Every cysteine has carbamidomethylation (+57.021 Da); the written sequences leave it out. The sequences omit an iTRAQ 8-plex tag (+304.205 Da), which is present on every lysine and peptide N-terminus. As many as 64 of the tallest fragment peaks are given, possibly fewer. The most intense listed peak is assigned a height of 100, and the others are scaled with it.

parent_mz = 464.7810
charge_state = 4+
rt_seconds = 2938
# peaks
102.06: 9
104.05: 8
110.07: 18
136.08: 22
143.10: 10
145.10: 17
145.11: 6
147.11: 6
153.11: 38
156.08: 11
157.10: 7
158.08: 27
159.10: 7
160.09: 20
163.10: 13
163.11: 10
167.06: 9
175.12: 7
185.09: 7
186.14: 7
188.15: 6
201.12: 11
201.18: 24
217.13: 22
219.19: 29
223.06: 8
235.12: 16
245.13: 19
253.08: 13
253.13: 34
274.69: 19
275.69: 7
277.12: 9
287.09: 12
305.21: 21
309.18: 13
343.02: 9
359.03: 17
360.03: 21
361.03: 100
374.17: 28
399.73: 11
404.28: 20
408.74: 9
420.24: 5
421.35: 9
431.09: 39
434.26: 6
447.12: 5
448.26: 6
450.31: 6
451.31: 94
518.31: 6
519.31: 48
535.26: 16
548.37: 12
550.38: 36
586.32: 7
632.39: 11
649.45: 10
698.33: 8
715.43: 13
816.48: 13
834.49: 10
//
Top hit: VDLTTPFEVVK [99%]
Mods: only the fixed ones; Elemental formula: C72[13C]14H142N18[15N]2O24; Calculated monoisotopic mass: 1855.0916 Da; Precursor mass error: +1.8 ppm; Intensity explained: 29%; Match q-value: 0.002; Residues whose order the peaks leave open: P6-E8
What each peak is: 102.06 (imm(E)), 275.69 (y2²⁺), 305.21 (intact tag), 374.17 (internal-PFE), 404.28 (b1), 451.31 (y1), 519.31 (b2), 550.38 (y2), 632.39 (b3), 649.45 (y3), 715.43 (b4-H2O), 816.48 (b5-H2O), 834.49 (b5)

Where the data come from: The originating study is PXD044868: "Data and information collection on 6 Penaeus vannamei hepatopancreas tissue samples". Organism(s): Penaeus vannamei. Experimental condition: material: hepatopancreas; treatment: white spot syndrome virus infection; time: 12 h post infection. The protease here was trypsin. Note that the instrument was Q Exactive HF.